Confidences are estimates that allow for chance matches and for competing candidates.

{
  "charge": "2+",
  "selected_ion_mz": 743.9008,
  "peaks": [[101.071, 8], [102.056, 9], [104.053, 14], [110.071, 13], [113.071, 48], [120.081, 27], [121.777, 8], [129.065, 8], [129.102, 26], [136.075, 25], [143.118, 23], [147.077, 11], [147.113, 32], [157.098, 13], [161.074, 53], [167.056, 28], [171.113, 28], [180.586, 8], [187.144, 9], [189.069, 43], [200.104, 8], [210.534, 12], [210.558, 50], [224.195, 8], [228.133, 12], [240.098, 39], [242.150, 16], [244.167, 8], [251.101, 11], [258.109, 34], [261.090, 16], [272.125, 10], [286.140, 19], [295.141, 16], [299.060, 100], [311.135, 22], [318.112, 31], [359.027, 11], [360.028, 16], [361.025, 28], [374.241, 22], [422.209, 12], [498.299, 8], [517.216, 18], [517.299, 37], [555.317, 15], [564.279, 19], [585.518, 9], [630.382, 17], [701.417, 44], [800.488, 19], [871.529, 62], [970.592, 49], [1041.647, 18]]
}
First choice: GMEQAVAVAIE(+14.02)NLK
Estimated probability: 0.90
Modified residues: methylation on E11 | Formula: C64H111N17O21S | Precursor error: +0.6 ppm | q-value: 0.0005 | Order taken from the database: G1-M2, N12-L13
Labelled peaks:
mz,ion
101.071,immonium Q
102.056,immonium E
104.053,immonium M
129.102,y1-18
147.113,y1
161.074,a2
189.069,b2
242.150,internal-AVA
318.112,b3
374.241,y3
517.216,b5
517.299,y4
630.382,y5
701.417,y6
800.488,y7
871.529,y8
970.592,y9
1041.647,y10

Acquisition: Sample organism: Bacillus subtilis subsp. subtilis str. 168. Sample details: strain: 168. Digestion protease: trypsin. Instrument | Q Exactive.